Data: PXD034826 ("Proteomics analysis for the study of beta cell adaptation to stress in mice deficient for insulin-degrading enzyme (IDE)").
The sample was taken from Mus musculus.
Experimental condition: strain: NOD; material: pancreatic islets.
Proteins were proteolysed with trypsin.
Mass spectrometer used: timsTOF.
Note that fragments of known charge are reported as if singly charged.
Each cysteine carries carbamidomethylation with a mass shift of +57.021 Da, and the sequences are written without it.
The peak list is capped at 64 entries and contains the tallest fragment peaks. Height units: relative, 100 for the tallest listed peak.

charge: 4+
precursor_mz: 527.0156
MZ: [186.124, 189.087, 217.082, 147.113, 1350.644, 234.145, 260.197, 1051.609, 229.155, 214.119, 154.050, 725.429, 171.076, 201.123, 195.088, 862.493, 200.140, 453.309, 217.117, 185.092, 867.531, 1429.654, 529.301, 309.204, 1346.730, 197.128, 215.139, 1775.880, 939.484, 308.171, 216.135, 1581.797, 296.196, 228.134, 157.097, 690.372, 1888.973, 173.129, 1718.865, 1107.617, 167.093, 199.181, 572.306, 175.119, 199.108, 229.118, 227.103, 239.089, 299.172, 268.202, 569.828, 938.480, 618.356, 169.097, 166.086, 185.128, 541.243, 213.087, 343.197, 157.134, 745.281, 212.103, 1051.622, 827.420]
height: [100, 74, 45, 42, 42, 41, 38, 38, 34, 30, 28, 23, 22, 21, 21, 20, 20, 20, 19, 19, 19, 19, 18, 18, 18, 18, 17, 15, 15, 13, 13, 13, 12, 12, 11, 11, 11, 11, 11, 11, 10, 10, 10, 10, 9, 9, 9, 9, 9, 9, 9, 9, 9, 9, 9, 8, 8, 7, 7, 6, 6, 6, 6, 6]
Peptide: SEIGHEEFSNIHHQLISK, highly likely, 90%
Modifications: none; Mass error: -0.2 ppm; Backbone bonds with an ion: 8 of 17; Taxon: Mus musculus; Observed mass: 2104.033 Da; Cleavage: one end was not made by the enzyme; Residues whose order the peaks leave open: S1-E2, E6-I11, H13-I16
Fragment ions:
ion	m/z
y1	147.113
y2	234.145
y6	725.429
y7	862.493
y13	1581.797
y14	1718.865
y15	1775.880
y16	1888.973
b2	217.082
y2-H2O	216.135
y2-NH3	217.117
a2	189.087
IGH internal	308.171